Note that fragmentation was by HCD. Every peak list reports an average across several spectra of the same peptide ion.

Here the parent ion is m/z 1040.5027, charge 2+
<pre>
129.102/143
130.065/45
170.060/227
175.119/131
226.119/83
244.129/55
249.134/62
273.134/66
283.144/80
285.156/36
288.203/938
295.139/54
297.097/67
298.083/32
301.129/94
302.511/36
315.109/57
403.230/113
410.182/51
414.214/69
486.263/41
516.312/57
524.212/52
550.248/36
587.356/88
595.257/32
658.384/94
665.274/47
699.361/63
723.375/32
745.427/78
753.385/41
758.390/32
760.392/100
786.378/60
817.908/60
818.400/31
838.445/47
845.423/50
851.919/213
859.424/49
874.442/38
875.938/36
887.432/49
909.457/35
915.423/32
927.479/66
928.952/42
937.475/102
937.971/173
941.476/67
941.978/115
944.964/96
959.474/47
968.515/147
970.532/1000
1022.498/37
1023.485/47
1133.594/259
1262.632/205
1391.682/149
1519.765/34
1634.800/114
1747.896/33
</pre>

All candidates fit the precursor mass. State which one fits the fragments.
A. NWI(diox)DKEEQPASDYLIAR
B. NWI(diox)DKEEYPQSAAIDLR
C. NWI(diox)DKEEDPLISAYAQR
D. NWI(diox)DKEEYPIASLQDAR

B. Matched b and y ions by option: 10 for A, 16 for B, 10 for C and 11 for D.

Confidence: 0.99
Peak identities: {"y1": 175.119, "int. PQ": 226.119, "int. DK": 244.129, "a2": 273.134, "y2": 288.203, "b2": 301.129, "y3": 403.230, "y4": 516.312, "int. KEEY": 550.248, "y5": 587.356, "b9-H2O(2+)": 595.257, "y6": 658.384, "y7": 745.427, "y13(2+)": 760.392, "y14(2+)": 817.908, "y14(2+) 13C": 818.400, "y9": 970.532, "y10": 1133.594, "y11": 1262.632, "y12": 1391.682, "y13": 1519.765, "y14": 1634.800}